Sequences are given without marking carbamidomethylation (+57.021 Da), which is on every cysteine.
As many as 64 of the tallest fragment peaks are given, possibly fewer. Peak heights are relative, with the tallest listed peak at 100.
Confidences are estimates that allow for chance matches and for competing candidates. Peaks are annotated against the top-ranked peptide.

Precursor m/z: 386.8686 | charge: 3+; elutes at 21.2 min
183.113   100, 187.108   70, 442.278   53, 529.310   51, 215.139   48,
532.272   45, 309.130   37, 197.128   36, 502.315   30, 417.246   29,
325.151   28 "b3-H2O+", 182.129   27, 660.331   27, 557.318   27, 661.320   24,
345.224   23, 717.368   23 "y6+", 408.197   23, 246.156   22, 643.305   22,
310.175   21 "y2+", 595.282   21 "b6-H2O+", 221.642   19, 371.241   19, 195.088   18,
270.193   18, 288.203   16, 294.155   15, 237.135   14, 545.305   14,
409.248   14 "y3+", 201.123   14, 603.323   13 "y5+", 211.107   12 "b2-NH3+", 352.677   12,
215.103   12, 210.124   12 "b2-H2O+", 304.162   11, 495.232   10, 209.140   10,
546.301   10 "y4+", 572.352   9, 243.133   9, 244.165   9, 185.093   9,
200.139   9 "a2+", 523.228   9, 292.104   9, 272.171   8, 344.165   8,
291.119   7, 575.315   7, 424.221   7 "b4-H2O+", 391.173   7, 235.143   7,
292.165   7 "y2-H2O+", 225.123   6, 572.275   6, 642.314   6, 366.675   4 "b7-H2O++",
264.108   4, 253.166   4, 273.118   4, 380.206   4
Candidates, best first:
  QVDVNGHVYK, 90%
Mods: none
Chemical formula: C51H79N15O16
Precursor error: +0.9 ppm
Intensity explained: 15%
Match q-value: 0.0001
Source protein: Adenylosuccinate synthetase (LMXM_13_1190, E9APE3)
Organism: Leishmania mexicana
Residues the ladder does not order: Q1-V4, Y9-K10

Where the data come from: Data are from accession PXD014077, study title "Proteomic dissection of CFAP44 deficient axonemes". The sample under study is from Leishmania mexicana MHOM/GT/2001/U1103. Cleaved with trypsin. Fragment spectra were generated by HCD and measured on Q Exactive.